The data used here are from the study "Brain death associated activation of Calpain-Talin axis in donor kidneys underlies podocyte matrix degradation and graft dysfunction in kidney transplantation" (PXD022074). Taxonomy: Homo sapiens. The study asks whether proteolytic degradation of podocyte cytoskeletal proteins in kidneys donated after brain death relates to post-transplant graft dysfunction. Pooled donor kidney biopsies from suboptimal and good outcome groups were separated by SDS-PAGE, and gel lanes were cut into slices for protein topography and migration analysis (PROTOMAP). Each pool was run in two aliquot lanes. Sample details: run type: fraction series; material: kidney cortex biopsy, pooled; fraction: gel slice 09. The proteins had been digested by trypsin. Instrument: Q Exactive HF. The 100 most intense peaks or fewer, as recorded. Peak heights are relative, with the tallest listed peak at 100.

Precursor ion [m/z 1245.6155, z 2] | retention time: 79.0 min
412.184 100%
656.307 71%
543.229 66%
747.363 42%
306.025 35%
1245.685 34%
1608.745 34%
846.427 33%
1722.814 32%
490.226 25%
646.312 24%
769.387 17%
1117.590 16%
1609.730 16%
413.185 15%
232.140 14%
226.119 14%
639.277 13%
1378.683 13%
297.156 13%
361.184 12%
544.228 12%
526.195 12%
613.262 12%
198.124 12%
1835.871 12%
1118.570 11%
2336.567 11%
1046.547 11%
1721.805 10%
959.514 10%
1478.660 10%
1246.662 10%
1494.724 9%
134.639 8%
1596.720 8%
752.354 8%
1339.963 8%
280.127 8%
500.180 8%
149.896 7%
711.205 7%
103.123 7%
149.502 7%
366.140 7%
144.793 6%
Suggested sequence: [+26.0157]-QAADMILLDDNFASIVTGVEEGR
Probability correct: 90%
Calculated monoisotopic mass: 2489.2108 Da; Precursor mass error: +2.3 ppm; Intensity explained: 70%; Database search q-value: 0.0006; Order not shown by the fragments: Q1-A2, N11-F12, G18-V19, G22-R23
Peaks accounted for:
412.184,b4
656.307,b6
543.229,b5
747.363,y7
1608.745,y15
846.427,y8
490.226,y4
646.312,y6
769.387,b7
1117.590,y11
413.185,b4 isotope
232.140,y2
226.119,b2
639.277,b6-NH3
1378.683,y13
297.156,b3
361.184,y3
544.228,b5 isotope
526.195,b5-NH3
198.124,a2
1046.547,y10
1721.805,y16
959.514,y9
752.354,b7-NH3
280.127,b3-NH3